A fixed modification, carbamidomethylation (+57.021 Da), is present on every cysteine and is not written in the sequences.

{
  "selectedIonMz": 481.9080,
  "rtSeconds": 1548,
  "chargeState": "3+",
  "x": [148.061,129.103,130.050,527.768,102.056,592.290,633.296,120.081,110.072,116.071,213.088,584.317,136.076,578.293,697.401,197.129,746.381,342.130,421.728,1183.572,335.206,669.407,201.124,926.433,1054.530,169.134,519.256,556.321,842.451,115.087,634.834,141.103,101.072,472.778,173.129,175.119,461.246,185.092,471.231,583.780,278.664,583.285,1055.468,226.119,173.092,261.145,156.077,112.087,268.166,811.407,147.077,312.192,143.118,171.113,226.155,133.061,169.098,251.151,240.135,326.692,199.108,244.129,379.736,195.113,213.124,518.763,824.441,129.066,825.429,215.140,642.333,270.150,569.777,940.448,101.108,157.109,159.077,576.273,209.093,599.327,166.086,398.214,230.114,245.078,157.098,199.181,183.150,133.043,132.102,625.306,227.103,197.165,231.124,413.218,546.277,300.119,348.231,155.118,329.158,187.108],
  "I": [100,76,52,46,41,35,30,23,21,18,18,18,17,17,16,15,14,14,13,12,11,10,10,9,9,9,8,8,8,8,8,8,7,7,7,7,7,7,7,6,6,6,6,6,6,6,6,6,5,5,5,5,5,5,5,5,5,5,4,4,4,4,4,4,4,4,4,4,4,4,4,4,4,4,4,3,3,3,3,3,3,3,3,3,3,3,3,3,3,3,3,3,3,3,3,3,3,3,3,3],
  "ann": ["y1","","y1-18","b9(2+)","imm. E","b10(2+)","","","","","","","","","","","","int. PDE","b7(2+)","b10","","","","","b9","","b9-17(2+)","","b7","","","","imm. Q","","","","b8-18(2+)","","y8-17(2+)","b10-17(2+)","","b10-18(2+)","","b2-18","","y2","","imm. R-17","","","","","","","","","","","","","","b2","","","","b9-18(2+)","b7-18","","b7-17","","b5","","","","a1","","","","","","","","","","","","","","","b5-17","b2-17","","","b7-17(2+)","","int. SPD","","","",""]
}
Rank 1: KDQNRLSPDEIE
Probability correct: 0.99
Alternatives: -
Mods: none | Calculated mass: 1442.7001 Da | Precursor mass error: +1.4 ppm | Cleavages seen: 6 of 11 | Neutral mass: 1442.702 Da | Residues whose order the peaks leave open: K1-D2, Q3-R5, L6-S7, P8-D9

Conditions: The sample material stems from Macrostomum lignano. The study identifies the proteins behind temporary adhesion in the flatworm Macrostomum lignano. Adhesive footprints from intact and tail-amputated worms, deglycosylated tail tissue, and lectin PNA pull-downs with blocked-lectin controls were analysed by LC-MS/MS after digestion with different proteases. Conditions of this sample: strain: DV1; material: tail tissue; extract: deglycosylated. The digesting enzyme was Lys-N. Instrument = Q Exactive; fragmentation = HCD.